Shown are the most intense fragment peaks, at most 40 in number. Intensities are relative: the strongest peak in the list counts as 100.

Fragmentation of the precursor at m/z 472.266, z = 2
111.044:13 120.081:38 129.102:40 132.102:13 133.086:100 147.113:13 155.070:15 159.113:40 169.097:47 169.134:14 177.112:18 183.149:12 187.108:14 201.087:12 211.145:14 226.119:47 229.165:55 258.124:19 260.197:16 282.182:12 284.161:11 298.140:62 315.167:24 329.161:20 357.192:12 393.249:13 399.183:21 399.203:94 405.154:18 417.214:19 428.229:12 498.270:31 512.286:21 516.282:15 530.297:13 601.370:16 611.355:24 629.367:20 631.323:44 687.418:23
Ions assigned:
120.081 → F immonium
183.149 → a2
201.087 → y2-NH3
211.145 → b2
282.182 → b3
298.140 → y3-NH3
315.167 → y3
417.214 → int PAFT
512.286 → b5-H2O
516.282 → int PAFTV
530.297 → b5
601.370 → a6
611.355 → b6-H2O
629.367 → b6
What it could be: {"LPAFTVPQA": "very strong, 99%"}
Elemental formula: C45H70N10O12
Monoisotopic mass: 942.5175 Da
Explained intensity: 28%
Backbone bonds with an ion: 4 of 8
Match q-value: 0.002
Residues whose order the peaks leave open: L1-P2, F4-T5, P7-A9

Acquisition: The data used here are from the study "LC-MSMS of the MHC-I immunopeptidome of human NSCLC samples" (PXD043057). Sample organism: Homo sapiens. The sample: material: lung tumor tissue; clinical group: non-small cell lung carcinoma; extract: MHC class I immunoprecipitation (W6/32), eluted peptides. The peptides were not produced by a protease digestion step. Mass spectrometer used: orbitrap.